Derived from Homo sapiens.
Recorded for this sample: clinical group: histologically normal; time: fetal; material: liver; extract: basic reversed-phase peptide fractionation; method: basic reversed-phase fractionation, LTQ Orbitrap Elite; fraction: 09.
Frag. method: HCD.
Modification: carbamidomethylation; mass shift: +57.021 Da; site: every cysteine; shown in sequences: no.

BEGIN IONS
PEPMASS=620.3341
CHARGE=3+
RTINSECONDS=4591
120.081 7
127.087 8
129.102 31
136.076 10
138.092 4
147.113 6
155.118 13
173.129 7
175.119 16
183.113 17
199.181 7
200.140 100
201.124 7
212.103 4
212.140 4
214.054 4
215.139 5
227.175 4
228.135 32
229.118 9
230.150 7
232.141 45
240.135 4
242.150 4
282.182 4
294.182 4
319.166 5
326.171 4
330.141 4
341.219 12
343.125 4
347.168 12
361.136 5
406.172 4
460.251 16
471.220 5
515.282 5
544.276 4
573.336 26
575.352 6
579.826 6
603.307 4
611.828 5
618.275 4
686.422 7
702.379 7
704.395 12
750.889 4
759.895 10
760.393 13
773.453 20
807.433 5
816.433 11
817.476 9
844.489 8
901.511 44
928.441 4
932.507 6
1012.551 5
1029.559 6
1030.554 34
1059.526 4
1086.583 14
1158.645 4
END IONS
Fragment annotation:
  175.119 y1
  232.141 y2
  347.168 y3
  460.251 y4
  573.336 y5
  686.422 y6
  773.453 y7
  844.489 y8
  901.511 y9
  1030.554 y10
  1158.645 y11
  579.826 y11 2+
  702.379 y14 2+
  759.895 y15 2+
  816.433 y16 2+
  228.135 b2
  341.219 b3
  330.141 y3-NH3
  1012.551 y10-H2O
  750.889 y15-H2O 2+
  807.433 y16-H2O 2+
  200.140 a2
  173.129 int. SI-CO
  183.113 int. SI-H2O
  199.181 int. LI-CO
  201.124 int. SI
  212.140 int. TK-H2O
  227.175 int. LI
  229.118 int. ID
  230.150 int. TK
  361.136 int. DSGT
  760.393 y15 2+ iso1
Peptide candidates:
#1 NLIDSGTKEGASILLDGR (99%)
Formula: C78H135N23O29 | Intensity explained: 71% | Backbone bonds with an ion: 14 of 17 | Protein match: Methylmalonate-semialdehyde/malonate-semialdehyde dehydrogenase [acylating], mitochondrial (ALDH6A1, Q02252) | Observed mass: 1857.980 Da